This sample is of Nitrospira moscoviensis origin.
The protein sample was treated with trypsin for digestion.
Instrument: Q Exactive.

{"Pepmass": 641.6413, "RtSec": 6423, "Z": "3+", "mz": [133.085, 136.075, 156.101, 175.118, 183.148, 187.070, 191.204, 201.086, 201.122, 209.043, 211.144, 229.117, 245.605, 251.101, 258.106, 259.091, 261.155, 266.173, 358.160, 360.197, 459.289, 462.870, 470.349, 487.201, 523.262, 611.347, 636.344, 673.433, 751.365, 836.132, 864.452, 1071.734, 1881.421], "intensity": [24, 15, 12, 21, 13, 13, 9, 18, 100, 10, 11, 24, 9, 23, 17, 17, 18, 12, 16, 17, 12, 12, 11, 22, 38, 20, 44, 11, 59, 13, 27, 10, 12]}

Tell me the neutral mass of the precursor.
Taking the proton mass 1.00728 off the m/z and then multiplying by 3 gives 1921.902 Da.

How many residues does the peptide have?
Its length is 16 residues.

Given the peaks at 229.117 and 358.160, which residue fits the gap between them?
The spacing of 129.043 matches glutamate (E), whose residue mass is 129.043.

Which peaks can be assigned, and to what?
136.08 immonium Y; 175.12 y1; 201.12 a2; 229.12 b2; 258.11 int QE; 259.09 int EE; 358.16 b3; 360.20 y3; 487.20 b4; 523.26 y4; 636.34 y5; 751.37 y6; 864.45 y7

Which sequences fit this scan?
DIEEMAQELIDLYANR, 99%

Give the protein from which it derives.
Transcription-repair-coupling factor (mfd, A0A0K2GJ73), residues 563 to 578.